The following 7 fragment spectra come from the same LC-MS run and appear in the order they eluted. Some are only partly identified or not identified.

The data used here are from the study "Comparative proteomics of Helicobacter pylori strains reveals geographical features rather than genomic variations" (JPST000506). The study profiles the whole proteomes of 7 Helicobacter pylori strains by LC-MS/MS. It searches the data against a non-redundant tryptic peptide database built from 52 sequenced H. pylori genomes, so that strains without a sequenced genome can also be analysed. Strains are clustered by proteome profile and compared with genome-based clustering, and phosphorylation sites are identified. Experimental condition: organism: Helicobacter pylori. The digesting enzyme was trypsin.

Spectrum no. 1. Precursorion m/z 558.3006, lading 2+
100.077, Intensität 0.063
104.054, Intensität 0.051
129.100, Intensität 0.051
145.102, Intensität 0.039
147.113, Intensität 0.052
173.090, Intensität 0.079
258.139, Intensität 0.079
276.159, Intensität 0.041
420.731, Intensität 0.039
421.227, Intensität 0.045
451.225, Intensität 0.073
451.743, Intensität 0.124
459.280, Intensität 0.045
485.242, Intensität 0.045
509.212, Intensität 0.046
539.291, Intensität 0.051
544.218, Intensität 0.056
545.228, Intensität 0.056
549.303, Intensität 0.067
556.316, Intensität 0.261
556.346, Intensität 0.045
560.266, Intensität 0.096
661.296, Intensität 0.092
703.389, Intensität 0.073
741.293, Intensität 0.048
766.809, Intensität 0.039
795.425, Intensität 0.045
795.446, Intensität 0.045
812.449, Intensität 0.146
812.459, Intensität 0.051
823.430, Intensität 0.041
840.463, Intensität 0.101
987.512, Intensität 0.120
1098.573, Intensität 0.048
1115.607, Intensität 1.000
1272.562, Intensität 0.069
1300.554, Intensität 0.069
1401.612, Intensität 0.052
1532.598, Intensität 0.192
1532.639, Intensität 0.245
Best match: [+57.0215]-RVKDFHEK
Match confidence: 40%
Alternative assignments: RVK[+57.0215]DFHEK - 5%; RVKD[+57.0215]FHEK - 5%
These differ only in where the modification sits.
Ion assignments for the leading candidate:
  147.113 y1+
  276.159 y2+
  420.731 b6++
  451.743 y7++
  485.242 b7++
  539.291 b4-NH3+
  549.303 precursor-H2O++
  556.316 b4+
  703.389 b5+
  812.459 a6+
  823.430 b6-NH3+
  840.463 b6+
  1115.607 precursor+

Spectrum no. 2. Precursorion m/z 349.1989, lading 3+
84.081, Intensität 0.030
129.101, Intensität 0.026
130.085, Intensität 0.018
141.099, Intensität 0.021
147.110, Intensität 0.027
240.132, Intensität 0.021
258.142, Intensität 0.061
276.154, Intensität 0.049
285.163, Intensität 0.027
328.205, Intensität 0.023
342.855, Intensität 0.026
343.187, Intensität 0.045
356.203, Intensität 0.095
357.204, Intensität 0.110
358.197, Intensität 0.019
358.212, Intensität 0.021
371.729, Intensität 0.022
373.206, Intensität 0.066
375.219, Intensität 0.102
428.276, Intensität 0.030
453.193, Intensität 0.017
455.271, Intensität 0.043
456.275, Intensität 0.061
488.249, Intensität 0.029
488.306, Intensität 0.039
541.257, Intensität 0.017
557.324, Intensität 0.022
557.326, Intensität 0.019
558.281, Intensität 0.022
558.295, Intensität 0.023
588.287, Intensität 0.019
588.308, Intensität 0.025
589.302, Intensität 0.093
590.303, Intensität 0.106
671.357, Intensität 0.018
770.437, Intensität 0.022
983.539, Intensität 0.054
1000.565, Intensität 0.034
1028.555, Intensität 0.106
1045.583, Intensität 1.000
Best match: [+57.0215]-KKEDLVEK
Match confidence: 20%
Alternative assignments: KK[+57.0215]EDLVEK - 5%; KKED[+57.0215]LVEK - 5%
These differ only in where the modification sits.
Ion assignments for the leading candidate:
  84.081 Imm-K-NH3
  129.101 y1-H2O+
  130.085 y1-NH3+
  258.142 y2-H2O+
  276.154 y2+
  358.197 y3-NH3+
  375.219 y3+
  488.306 y4+
  541.257 b4-NH3+
  770.437 b6+
  1045.583 precursor+

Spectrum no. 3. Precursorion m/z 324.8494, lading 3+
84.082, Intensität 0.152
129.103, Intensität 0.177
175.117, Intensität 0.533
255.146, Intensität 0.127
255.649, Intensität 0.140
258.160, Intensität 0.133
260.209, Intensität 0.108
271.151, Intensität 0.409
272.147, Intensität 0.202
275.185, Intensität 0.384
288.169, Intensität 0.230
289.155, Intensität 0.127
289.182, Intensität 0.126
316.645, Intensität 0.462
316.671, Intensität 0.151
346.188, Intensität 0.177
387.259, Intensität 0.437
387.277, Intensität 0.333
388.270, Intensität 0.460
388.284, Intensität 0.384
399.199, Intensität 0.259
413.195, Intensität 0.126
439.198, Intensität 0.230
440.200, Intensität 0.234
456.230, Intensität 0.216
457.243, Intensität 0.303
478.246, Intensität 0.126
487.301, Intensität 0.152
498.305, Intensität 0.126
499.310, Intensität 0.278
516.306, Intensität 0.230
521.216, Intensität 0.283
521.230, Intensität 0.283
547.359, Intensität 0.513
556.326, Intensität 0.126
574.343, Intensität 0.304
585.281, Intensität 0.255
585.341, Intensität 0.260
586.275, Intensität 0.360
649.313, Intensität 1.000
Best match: RNQGEIVR at M+1
Match confidence: 90%
Ion assignments:
  175.117 y1+
  271.151 b2+
  387.277 y3+
  439.198 b4-NH3+
  456.230 b4+
  498.305 y4-H2O+
  516.306 y4+
  585.281 b5+

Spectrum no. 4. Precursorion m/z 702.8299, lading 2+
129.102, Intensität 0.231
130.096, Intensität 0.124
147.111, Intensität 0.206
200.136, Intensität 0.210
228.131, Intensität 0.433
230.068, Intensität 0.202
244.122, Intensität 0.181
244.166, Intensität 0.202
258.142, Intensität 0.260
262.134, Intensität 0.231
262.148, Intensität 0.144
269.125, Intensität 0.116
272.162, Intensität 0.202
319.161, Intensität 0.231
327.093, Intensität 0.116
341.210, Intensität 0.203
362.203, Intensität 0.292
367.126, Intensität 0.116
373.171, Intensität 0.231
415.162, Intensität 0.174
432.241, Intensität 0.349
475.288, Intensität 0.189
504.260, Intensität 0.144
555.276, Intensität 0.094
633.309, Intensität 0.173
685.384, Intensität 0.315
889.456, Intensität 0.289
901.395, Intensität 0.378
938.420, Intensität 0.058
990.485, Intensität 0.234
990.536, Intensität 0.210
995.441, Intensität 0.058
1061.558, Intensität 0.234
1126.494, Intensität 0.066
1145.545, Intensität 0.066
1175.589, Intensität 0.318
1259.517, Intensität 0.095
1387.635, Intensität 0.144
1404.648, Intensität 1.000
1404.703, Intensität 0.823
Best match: NDNATK[+57.0215]AELEDK
Match confidence: 65%
Alternative assignments: NDNATKAE[+57.0215]LEDK - 5%
These differ only in where the modification sits.
Ion assignments for the leading candidate:
  129.102 y1-H2O+
  147.111 y1+
  327.093 b3-NH3+
  373.171 y3-H2O+
  415.162 b4+
  504.260 y4+
  633.309 y5+
  889.456 y7+
  901.395 b8+
  1061.558 y9+
  1126.494 b10-NH3+
  1175.589 y10+
  1404.648 precursor+

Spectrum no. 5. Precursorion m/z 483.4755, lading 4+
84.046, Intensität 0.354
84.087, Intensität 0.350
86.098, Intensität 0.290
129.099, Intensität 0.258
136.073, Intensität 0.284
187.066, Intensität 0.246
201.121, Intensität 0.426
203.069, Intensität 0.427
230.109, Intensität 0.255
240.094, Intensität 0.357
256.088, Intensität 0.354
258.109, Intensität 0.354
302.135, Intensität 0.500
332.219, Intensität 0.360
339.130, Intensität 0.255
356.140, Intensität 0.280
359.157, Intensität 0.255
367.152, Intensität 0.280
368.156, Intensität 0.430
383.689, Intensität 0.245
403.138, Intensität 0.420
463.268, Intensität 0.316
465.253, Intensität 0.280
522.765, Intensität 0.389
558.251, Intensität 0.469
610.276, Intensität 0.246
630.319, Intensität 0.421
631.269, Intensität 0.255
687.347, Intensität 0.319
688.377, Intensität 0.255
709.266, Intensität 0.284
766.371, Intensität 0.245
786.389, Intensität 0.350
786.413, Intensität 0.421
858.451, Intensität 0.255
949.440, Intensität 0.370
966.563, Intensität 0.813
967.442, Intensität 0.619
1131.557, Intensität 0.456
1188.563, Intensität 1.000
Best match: [+57.0215]-TAEQQNASDAEVSHMKK
Match confidence: 25%
Alternative assignments: TAEQQNASDAEVSHM[+57.0215]KK - 5%
These differ only in where the modification sits.
Ion assignments for the leading candidate:
  84.046 Imm-E-H2O
  230.109 b2+
  359.157 b3+
  465.253 y8++
  522.765 y9++
  858.451 y7+
  1131.557 y10+

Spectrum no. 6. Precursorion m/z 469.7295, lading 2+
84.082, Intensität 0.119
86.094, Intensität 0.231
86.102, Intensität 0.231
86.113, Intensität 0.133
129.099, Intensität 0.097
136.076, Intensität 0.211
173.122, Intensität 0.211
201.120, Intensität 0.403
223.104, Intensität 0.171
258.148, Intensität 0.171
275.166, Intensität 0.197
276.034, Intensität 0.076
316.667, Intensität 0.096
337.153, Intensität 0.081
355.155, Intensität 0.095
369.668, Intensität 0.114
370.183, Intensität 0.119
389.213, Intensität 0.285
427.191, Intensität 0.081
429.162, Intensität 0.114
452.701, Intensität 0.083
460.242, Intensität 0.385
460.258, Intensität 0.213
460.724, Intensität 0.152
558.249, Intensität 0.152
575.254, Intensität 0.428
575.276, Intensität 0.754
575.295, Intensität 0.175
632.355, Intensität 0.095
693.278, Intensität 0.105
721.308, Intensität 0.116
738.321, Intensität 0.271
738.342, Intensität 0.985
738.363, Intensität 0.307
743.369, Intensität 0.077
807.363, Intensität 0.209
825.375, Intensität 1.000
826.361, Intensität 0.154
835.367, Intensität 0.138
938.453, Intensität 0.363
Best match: LSYN[+0.9840]ANQK
Match confidence: 90%
Alternative assignments: LSYNAN[+0.9840]QK - 5%
These differ only in where the modification sits.
Ion assignments for the leading candidate:
  84.082 Imm-K-NH3
  86.094 Imm-L/I
  136.076 Imm-Y
  201.120 b2+
  258.148 y2-NH3+
  275.166 y2+
  369.668 y6++
  389.213 y3+
  460.258 y4+
  460.724 precursor-H2O++
  558.249 y5-NH3+
  575.276 y5+
  721.308 y6-NH3+
  738.342 y6+
  807.363 y7-H2O+
  825.375 y7+
  938.453 precursor+

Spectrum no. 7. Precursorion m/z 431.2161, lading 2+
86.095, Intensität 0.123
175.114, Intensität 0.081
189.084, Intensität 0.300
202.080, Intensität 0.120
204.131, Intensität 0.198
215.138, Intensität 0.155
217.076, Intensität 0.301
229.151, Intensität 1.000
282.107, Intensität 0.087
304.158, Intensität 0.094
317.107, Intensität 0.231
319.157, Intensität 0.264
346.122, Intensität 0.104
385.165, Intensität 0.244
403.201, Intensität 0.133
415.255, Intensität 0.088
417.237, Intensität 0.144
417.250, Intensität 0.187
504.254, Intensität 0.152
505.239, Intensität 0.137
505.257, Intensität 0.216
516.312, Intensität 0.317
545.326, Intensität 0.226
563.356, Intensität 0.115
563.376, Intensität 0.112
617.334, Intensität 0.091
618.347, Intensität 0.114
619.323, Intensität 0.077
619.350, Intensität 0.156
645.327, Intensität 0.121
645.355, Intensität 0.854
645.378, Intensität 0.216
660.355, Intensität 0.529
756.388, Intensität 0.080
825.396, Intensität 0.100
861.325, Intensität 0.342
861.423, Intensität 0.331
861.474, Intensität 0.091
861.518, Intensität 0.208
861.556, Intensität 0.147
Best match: SEEVLER
Match confidence: 40%
Ion assignments:
  86.095 Imm-L/I
  189.084 a2+
  304.158 y2+
  346.122 b3+
  417.250 y3+
  516.312 y4+
  645.355 y5+
  756.388 y6-H2O+
  861.423 precursor+